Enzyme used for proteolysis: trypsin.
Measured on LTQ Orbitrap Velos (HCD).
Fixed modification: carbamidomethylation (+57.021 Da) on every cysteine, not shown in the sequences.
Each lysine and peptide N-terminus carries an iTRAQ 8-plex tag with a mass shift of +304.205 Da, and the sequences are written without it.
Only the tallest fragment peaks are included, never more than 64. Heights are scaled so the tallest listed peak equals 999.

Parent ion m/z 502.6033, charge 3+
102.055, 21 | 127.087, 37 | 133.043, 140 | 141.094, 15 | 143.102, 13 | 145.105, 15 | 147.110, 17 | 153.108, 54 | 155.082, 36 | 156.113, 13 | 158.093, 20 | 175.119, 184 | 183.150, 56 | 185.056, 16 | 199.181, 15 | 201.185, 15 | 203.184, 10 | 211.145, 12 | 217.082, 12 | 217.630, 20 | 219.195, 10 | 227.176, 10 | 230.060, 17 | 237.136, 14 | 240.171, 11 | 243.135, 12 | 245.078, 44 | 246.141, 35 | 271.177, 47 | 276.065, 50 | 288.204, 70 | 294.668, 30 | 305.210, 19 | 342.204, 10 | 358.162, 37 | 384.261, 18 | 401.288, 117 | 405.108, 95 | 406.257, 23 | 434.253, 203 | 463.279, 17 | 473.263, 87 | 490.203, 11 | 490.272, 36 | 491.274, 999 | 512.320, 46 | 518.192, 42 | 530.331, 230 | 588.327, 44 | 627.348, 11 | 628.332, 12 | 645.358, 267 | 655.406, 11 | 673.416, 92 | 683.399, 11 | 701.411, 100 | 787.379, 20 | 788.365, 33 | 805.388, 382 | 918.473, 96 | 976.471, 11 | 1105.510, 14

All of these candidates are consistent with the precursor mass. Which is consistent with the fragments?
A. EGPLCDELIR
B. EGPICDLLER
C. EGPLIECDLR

(A)
Series b and y, matched ions: 13 for A, 10 for B and 8 for C.

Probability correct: 0.99
Peak labels: y1 at 175.119, y2 at 288.204, y3 at 401.288, y4 at 530.331, y5 at 645.358, y6 at 805.388, y7 at 918.473, b1 at 434.253, b2 at 491.274, b3 at 588.327, b4 at 701.411, b6 at 976.471, b7 at 1105.510, y1-NH3 at 158.093, y2-NH3 at 271.177, y3-NH3 at 384.261, y4-H2O at 512.320, y5-H2O at 627.348, y5-NH3 at 628.332, y6-H2O at 787.379, y6-NH3 at 788.365, b2-H2O at 473.263, b4-H2O at 683.399, a1 at 406.257, a2 at 463.279, a4 at 673.416, internal GP-CO at 127.087, internal GP at 155.082, internal PL-CO at 183.150, internal LI-CO at 199.181, internal PL at 211.145, internal DE-CO at 217.082, internal LI at 227.176, internal EL at 243.135, internal DE at 245.078, internal CD at 276.065, internal DEL at 358.162, internal CDE at 405.108, internal LCDE at 518.192, E immonium at 102.055, C(cam) immonium at 133.043, whole tag at 305.210